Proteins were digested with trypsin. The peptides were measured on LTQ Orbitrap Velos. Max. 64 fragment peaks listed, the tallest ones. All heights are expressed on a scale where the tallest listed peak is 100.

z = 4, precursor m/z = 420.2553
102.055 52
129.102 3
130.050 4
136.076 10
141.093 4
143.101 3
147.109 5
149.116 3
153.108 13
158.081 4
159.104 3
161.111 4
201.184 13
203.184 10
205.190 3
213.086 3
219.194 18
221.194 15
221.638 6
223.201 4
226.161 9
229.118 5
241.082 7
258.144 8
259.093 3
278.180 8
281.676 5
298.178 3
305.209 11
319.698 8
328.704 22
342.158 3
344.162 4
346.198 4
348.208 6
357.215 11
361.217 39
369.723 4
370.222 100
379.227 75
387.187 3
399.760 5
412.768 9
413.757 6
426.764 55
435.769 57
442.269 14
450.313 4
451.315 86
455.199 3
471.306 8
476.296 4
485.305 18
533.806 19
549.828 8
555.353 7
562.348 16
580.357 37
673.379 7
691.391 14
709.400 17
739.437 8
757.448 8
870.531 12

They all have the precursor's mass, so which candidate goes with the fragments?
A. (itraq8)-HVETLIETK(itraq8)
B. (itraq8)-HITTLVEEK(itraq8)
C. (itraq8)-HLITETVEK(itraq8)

Choice B, (itraq8)-HITTLVEEK(itraq8).

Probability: 99%
Peak identities:
102.055,E immonium
221.638,b1++
226.161,y1++
229.118,internal VE
241.082,internal EE-H2O
259.093,internal EE
278.180,b2++
281.676,y2-H2O++
305.209,intact tag
319.698,b3-H2O++
328.704,b3++
346.198,y3-H2O++
370.222,b4-H2O++
379.227,b4++
426.764,b5-H2O++
435.769,b5++
442.269,b1+
451.315,y1+
476.296,b6-H2O++
485.305,b6++
549.828,b7++
555.353,b2+
562.348,y2-H2O+
580.357,y2+
691.391,y3-H2O+
709.400,y3+
739.437,b4-H2O+
757.448,b4+
870.531,b5+